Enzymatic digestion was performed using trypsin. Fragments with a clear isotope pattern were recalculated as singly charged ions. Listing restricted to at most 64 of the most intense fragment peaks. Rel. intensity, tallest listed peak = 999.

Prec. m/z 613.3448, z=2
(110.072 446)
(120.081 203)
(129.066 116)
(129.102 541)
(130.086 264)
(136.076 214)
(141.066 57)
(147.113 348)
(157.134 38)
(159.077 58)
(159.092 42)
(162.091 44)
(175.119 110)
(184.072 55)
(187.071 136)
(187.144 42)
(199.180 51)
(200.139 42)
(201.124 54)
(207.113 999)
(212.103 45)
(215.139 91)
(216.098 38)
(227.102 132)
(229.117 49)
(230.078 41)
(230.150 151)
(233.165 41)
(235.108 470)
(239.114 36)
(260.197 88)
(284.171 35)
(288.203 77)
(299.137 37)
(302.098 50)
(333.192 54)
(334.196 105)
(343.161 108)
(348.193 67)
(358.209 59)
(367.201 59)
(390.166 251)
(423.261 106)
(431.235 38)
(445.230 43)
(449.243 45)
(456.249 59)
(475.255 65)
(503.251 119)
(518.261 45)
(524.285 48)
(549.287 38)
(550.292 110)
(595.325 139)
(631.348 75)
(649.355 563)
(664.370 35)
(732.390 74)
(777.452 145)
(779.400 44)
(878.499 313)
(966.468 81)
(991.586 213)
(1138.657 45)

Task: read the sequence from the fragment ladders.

Precursor m/z 613.3448 at 2+ works out to 1224.675 Da neutral mass.

Start at 19.018 (water plus a proton) and follow the y series from the C-terminus:
y1 147.113: +128.095 = K
y2 260.197: +113.084 = L/I
y3 423.261: +163.064 = Y
y5 649.355: +226.094 = a gap, perhaps E + P
y6 777.452: +128.097 = K
y7 878.499: +101.047 = T
y8 991.586: +113.087 = L/I
y9 1138.657: +147.071 = F
Gap between the last y ion and the whole peptide (MH+): 87.03 = S

b-ion ladder, read starting at the N-terminus, from a single proton (1.007):
b2 235.108: +234.101 = a gap, perhaps A + Y, or F + S, or H + P
b3 348.193: +113.085 = L/I
b4 449.243: +101.050 = T

Sequence with mass gaps: SFLTK{226.094}YLK. L stands for leucine or isoleucine, which have the same mass.

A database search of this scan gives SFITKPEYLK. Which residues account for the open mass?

Gap 226.094 -> PE (226.095)
The peptide's calculated mass is 1224.675 Da.

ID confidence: 99%
Annotated peaks: 120.08 [imm F], 129.10 [y1-H2O], 130.09 [y1-NH3], 136.08 [imm Y], 147.11 [y1], 187.14 [IT-CO internal], 207.11 [a2], 215.14 [IT internal], 227.10 [PE internal], 230.15 [TK internal], 235.11 [b2], 260.20 [y2], 348.19 [b3], 390.17 [PEY internal], 423.26 [y3], 431.24 [b4-H2O], 449.24 [b4], 456.25 [TKPE internal], 503.25 [PEYL internal], 518.26 [KPEY internal], 631.35 [y5-H2O], 649.36 [y5], 777.45 [y6], 878.50 [y7], 991.59 [y8], 1138.66 [y9]